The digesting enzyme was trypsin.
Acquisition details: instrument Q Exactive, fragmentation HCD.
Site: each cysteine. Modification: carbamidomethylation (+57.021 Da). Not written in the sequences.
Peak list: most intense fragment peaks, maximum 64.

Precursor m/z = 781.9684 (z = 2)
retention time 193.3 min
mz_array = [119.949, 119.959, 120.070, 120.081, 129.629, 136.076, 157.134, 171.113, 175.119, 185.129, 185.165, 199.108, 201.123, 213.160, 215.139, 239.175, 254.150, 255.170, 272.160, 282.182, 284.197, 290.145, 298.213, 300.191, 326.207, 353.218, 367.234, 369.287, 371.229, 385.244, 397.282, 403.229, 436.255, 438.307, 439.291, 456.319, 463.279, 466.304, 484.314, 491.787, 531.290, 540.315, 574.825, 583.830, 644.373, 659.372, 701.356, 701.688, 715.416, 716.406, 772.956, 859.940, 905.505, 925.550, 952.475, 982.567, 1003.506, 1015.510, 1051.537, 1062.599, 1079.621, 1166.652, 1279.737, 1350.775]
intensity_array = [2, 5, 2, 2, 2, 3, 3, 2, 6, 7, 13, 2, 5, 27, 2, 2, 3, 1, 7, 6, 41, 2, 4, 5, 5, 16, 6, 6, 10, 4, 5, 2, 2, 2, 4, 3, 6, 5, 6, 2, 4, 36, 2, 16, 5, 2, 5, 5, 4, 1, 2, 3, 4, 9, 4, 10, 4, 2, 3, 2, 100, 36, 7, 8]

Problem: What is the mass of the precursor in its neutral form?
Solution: 1561.922 Da, i.e. (m/z − 1.00728) × 2.

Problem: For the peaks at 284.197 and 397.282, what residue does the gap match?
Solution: For a gap of 113.085, the match is leucine or isoleucine (L/I), with residue mass 113.084.

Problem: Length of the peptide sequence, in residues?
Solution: The peptide has 15 residues.

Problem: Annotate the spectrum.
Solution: {"157.134": "LA-CO internal", "175.119": "y1", "185.129": "LA internal", "185.165": "a2", "201.123": "LS internal", "213.160": "b2", "254.150": "ALS-H2O internal", "272.160": "ALS internal", "282.182": "PLA internal", "284.197": "b3", "290.145": "y2", "298.213": "LAL internal", "369.287": "a4", "385.244": "LALS internal", "397.282": "b4", "403.229": "y3", "436.255": "PGPLA internal", "456.319": "a5", "463.279": "y8²⁺", "466.304": "b5-H2O", "484.314": "b5", "491.787": "y9²⁺", "531.290": "y4", "540.315": "y10²⁺", "574.825": "y11-H2O²⁺", "583.830": "y11²⁺", "644.373": "y5", "715.416": "y6", "772.956": "parent-H2O²⁺", "925.550": "y8", "982.567": "y9", "1062.599": "y10-NH3", "1079.621": "y10", "1166.652": "y11", "1279.737": "y12", "1350.775": "y13"}

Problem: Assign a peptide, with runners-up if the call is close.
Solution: {"VLALSPGPLALQLDR": "99%"}